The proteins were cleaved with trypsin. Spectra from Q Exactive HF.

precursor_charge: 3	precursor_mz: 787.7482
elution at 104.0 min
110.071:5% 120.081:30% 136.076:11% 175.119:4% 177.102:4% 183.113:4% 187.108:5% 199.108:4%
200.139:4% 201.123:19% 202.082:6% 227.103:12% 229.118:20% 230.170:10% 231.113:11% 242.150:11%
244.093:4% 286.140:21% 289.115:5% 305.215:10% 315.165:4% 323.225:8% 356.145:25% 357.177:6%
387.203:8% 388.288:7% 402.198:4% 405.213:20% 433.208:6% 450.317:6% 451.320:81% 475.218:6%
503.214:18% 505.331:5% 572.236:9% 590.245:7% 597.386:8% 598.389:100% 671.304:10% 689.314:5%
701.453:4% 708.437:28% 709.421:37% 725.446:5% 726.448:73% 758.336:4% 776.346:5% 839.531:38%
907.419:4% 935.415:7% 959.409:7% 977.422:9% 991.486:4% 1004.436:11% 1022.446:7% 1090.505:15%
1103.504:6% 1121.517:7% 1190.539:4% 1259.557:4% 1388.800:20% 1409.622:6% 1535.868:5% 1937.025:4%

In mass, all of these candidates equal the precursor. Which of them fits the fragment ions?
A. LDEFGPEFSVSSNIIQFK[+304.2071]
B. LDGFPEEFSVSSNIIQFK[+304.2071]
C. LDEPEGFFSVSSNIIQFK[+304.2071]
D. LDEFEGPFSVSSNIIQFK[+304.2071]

Option B, LDGFPEEFSVSSNIIQFK[+304.2071]. Counting the matched b and y ions gives 9 for A, 11 for B, 9 for C and 9 for D.

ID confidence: very high, 99%
Peaks accounted for: 451.320 y1, 598.389 y2, 726.448 y3, 839.531 y4, 229.118 b2, 286.140 b3, 433.208 b4, 935.415 b8, 1022.446 b9, 1121.517 b10, 1409.622 b13, 708.437 y3-H2O, 709.421 y3-NH3, 1004.436 b9-H2O, 1103.504 b10-H2O, 1190.539 b11-H2O, 201.123 a2, 405.213 a4, 907.419 a8, 187.108 SV internal, 199.108 PE-CO internal, 202.082 SN internal, 227.103 PE internal, 242.150 IQ internal, 289.115 SSN internal, 315.165 SNI internal, 356.145 PEE internal, 402.198 SSNI internal, 503.214 FPEE internal, 590.245 PEEFS internal, 689.314 PEEFSV internal, 120.081 immonium F, 305.215 whole tag